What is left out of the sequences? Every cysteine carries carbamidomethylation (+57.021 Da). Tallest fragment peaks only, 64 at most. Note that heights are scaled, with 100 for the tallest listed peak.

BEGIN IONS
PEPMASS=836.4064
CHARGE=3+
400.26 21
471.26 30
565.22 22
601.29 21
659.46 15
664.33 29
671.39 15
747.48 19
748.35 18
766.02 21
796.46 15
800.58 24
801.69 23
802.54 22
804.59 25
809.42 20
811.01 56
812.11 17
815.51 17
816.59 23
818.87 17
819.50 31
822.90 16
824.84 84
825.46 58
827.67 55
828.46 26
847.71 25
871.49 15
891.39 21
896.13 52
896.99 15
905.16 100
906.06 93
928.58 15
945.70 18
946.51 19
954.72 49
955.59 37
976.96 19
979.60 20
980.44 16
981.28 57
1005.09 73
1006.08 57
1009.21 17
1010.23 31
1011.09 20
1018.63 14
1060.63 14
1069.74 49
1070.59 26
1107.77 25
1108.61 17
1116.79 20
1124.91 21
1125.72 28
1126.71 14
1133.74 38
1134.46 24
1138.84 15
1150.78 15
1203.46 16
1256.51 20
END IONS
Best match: QLQETVDSLNDQVEMLKMEEK - fairly high
Formula: C104H175N27O40S2
Theoretical neutral mass: 2506.1931 Da
Error: +1.7 ppm
Share of listed intensity explained: 25%
Cleavages seen: 10 of 20
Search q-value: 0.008
Observed mass: 2506.197 Da
Fragment matches: 664.33 is y5 | 747.48 is y12(2+) | 796.46 is b7-18 | 800.58 is b14(2+) | 847.71 is y14(2+) | 891.39 is y7-17 | 905.16 is y15(2+) | 954.72 is y16(2+) | 1005.09 is y17(2+) | 1069.74 is y18(2+) | 1116.79 is b19(2+) | 1133.74 is y19(2+)

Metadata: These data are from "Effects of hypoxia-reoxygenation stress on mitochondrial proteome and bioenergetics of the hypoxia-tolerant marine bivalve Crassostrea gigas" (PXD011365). Organism: Magallana gigas. Experimental condition: material: gill mitochondria; extract: phosphoprotein-enriched mitochondrial proteins. The digest was prepared with trypsin. Fragments were measured at unit resolution, so match them within 0.5 m/z.